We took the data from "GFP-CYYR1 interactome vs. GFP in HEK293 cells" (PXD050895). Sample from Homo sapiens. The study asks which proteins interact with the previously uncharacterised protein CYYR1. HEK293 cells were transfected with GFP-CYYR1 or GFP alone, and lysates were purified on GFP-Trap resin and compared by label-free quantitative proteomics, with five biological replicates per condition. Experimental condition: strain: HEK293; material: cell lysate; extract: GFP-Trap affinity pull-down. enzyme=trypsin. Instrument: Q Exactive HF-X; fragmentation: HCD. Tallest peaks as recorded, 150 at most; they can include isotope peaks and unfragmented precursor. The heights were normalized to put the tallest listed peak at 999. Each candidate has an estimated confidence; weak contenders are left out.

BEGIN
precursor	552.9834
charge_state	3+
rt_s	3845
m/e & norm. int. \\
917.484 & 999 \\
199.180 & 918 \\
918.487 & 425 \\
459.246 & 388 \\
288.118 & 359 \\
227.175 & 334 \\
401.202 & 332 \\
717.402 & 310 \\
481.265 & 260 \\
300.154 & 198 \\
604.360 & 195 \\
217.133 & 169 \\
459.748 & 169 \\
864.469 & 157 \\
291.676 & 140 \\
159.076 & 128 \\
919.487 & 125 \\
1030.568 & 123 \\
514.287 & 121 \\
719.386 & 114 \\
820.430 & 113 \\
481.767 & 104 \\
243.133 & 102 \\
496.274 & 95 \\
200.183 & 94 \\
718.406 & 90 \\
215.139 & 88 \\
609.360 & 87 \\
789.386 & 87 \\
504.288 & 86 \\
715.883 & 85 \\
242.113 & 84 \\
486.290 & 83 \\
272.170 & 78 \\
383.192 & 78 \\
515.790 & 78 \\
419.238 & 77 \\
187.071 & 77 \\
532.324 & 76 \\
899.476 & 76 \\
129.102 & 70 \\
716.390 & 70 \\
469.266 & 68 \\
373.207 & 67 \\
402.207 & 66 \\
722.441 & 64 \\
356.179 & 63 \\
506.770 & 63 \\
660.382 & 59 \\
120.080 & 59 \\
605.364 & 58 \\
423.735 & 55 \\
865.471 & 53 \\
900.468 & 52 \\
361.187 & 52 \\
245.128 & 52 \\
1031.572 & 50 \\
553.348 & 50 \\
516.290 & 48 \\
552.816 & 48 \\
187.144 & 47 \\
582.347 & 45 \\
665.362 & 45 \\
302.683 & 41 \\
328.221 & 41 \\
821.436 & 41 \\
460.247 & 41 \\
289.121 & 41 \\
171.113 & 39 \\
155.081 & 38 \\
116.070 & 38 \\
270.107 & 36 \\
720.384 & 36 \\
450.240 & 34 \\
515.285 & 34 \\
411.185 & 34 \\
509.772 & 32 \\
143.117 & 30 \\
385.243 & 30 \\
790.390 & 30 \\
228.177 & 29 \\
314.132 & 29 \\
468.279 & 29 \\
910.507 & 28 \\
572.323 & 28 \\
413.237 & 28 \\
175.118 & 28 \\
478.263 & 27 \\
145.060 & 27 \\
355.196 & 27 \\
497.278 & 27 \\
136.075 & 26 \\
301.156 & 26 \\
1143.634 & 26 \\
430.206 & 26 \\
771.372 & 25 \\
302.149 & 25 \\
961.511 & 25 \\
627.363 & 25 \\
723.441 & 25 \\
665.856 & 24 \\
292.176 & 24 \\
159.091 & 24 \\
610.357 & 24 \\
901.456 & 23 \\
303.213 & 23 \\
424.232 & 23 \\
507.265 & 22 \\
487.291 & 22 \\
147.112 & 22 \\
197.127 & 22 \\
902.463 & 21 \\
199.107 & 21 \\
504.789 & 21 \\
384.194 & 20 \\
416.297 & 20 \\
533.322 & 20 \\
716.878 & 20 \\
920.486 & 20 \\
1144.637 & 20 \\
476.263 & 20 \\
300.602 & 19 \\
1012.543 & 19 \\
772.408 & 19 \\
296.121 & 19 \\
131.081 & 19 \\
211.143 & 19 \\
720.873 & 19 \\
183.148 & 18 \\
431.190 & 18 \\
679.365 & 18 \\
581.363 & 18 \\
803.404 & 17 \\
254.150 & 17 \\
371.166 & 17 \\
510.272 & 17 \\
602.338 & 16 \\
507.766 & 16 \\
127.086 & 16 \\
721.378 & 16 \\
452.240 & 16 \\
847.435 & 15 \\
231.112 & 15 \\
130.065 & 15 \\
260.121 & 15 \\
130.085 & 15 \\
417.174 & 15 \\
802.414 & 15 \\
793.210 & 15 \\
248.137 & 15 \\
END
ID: LLTGELLPTDGMIRK
Estimated confidence: confident
Other contenders: n/a
Modified residues: none
Precursor mass error: +0.2 ppm
Backbone bonds with an ion: 13 of 14
Protein: ATP-binding cassette sub-family F member 2 (ABCF2, Q9UG63)
Observed mass: 1655.928 Da
Fragment matches: 129.102 (y1-H2O) | 130.085 (y1-NH3) | 131.081 (int(TG-CO)) | 147.112 (y1) | 159.076 (int(TG)) | 171.113 (int(PT-CO)) | 183.148 (int(LP-CO)) | 187.071 (int(GE)) | 187.144 (int(LT-CO)) | 197.127 (int(LT-H2O)) | 199.107 (int(PT)) | 199.180 (a2) | 200.183 (a2 isotope) | 211.143 (int(LP)) | 215.139 (int(LT)) | 227.175 (b2) | 228.177 (b2 isotope) | 243.133 (int(EL)) | 270.107 (int(TGE-H2O)) | 288.118 (int(TGE)) | 289.121 (int(TGE) isotope) | 296.121 (int(PTD-H2O)) | 300.154 (int(GEL)) | 301.156 (int(GEL) isotope) | 302.683 (y5++) | 303.213 (y2) | 314.132 (int(PTD)) | 328.221 (b3) | 385.243 (b4) | 401.202 (int(LTGE)) | 402.207 (int(LTGE) isotope) | 413.237 (int(GELL)) | 416.297 (y3) | 450.240 (y8-H2O++) | 459.246 (y8++) | 459.748 (y8++ isotope) | 460.247 (y8++ 2nd isotope) | 486.290 (a5) | 487.291 (a5 isotope) | 496.274 (b5-H2O) | 497.278 (b5-H2O isotope) | 514.287 (b5) | 515.285 (y14+++) | 515.790 (y9++) | 516.290 (y9++ isotope) | 572.323 (y10++) | 604.360 (y5) | 605.364 (y5 isotope) | 609.360 (b6-H2O) | 627.363 (b6) | 665.362 (y12++) | 715.883 (y13++) | 716.390 (y13++ isotope) | 719.386 (y6) | 720.384 (y6 isotope) | 722.441 (b7-H2O) | 723.441 (b7-H2O isotope) | 802.414 (y7-H2O) | 803.404 (y7-NH3) | 820.430 (y7) | 821.436 (y7 isotope) | 899.476 (y8-H2O) | 900.468 (y8-NH3) | 917.484 (y8) | 918.487 (y8 isotope) | 919.487 (y8 2nd isotope) | 920.486 (y8 3rd isotope) | 1012.543 (y9-H2O) | 1030.568 (y9) | 1031.572 (y9 isotope)